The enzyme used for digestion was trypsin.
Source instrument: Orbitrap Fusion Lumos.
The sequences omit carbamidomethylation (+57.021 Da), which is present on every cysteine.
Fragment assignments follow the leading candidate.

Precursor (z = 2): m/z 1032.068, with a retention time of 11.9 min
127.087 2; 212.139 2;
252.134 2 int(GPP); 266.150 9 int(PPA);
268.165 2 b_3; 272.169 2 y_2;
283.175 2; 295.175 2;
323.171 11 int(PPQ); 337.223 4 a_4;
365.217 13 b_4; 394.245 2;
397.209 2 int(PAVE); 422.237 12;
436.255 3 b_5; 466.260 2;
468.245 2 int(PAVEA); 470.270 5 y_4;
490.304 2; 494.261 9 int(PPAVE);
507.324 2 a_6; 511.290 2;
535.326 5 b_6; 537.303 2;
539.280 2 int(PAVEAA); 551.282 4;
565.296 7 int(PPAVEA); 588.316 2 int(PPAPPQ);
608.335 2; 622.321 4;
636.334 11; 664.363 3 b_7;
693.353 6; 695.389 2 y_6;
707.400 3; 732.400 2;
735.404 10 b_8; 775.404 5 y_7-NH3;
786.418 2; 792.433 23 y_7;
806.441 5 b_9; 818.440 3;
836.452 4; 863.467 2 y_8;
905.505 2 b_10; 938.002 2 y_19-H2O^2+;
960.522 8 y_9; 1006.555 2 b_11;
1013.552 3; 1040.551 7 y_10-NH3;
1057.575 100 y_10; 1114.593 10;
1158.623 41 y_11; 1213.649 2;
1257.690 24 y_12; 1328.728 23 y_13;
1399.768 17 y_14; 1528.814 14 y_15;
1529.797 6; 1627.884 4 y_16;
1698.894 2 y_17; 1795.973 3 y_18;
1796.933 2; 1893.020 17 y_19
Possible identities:
1) IGPPAVEAAVTPPAPPQPTPR (99%)
Modified residues: none
Chemical formula: C94H151N25O27
Matched intensity: 81%
Backbone bonds with an ion: 16 of 20
Measured neutral mass: 2062.121 Da